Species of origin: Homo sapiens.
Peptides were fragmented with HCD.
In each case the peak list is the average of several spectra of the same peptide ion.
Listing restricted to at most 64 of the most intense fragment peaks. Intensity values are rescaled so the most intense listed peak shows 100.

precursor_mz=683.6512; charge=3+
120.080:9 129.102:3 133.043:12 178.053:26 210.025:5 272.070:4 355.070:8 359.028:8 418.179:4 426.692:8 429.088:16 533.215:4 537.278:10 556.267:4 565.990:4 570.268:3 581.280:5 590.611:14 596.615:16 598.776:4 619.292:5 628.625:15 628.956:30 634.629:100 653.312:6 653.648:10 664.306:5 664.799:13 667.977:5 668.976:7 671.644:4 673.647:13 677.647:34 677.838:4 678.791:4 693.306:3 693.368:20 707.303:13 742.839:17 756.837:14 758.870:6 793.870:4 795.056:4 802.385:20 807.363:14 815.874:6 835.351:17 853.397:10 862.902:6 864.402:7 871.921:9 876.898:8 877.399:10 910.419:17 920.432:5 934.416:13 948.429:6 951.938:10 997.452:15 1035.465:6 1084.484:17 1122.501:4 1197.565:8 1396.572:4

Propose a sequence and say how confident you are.
(ac)-SC(cam)RSYRISSGC(cam)GVTRNF
Probability correct: 99%
Other contenders: none in contention

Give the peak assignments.
parent-18(3+) (677.647); y14(2+) (802.385); y6 (693.368); y10 (1084.484); b6-17 (835.351); y8 (910.419); y9 (997.452); b13(2+) (756.837); b14(2+) (807.363); b12(2+) (707.303); C(cam) immonium (133.043); y4 (537.278); y7 (853.397); y16-17(2+) (951.938); b15-17(2+)+i (877.399); y15-17(2+) (871.921); F immonium (120.080); b6(2+) (426.692); y11 (1197.565); b15-17(2+) (876.898); b7-17 (948.429); b8-17 (1035.465); y13(2+) (758.870); y14-17(2+) (793.870); b11(2+) (678.791); b10(2+) (598.776); b9-17 (1122.501); int. C(cam)GVT (418.179); b2-18 (272.070); b12-17 (1396.572); b4 (533.215); b9(2+) (570.268)

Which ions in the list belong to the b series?
b4, b6, b9, b10, b11, b12, b13 and b14.

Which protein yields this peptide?
Keratin, type II cuticular Hb5 (KRT85, P78386), residues 2 to 18.

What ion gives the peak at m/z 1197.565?
That's y11 at m/z 1197.565, in other words the last 11 residues (ISSGCGVTRNF), charge 1+.

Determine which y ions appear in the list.
y4, y6, y7, y8, y9, y10, y11, y13 and y14.